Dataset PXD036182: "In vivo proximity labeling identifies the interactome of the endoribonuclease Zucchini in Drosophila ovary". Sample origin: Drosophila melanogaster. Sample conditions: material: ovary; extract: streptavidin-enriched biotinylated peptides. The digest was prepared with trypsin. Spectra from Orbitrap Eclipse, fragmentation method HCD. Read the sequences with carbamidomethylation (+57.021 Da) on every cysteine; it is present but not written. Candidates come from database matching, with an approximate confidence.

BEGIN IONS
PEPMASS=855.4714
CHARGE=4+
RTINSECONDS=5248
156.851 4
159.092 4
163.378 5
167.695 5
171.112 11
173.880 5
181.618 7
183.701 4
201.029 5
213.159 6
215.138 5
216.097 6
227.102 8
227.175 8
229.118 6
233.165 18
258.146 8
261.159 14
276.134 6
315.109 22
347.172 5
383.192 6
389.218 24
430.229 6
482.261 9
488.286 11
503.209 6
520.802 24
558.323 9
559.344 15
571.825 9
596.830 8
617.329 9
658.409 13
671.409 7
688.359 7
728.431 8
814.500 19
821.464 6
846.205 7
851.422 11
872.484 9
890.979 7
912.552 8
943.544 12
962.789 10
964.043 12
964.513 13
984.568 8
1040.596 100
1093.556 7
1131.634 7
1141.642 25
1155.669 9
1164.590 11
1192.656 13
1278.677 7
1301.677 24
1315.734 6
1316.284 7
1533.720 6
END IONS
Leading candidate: LFQVEYAIEAIKLGSTAIGICTPEGVVLAVEK
How sure: 90%
Molecular formula: C156H256N36O47S | Calculated mass: 3417.8469 Da | Backbone bonds with an ion: 15 of 31 | Protein: Proteasome subunit alpha type-5 (Prosalpha5, Q95083) | Location: 21-52 | Taxon: Drosophila melanogaster | Stretches of unproven order: L1-F2, Y6-A7, I11-I20, G25-V26, L28-K32
Marked peaks:
mz,ion
1040.596,y10+
1141.642,y11+
520.802,y10++
1301.677,y12+
389.218,b3+
814.500,y8+
233.165,a2+
559.344,y5+
261.159,b2+
964.513,b8+
658.409,y6+
943.544,y9+
171.112,LG internal
851.422,b7+
488.286,b4+
1164.590,b10+
617.329,b5+
482.261,PEGVV internal
258.146,y2-H2O+
227.102,PE internal
1093.556,b9+
383.192,PEGV internal
229.118,VE internal
276.134,FQ internal
213.159,VL internal